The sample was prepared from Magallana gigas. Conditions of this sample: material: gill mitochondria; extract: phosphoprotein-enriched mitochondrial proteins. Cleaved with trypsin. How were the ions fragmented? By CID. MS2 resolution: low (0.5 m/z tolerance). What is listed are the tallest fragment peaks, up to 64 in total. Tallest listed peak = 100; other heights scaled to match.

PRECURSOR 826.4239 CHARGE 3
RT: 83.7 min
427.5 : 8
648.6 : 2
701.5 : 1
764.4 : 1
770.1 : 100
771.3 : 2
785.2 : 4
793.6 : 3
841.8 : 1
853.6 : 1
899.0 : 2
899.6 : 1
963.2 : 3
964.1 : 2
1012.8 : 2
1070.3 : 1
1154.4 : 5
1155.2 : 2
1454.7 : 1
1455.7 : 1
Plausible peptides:
#1 VAPADVQDIC[Propionamide]VGNVGDPRPAVSAR (prob. 40%)
Observed mass: 2476.250 Da
Fragment assignments: 427.5 (y8^2); 770.1 (y22^3); 785.2 (y15^2); 793.6 (y23^3); 963.2 (y18^2); 1154.4 (y22^2)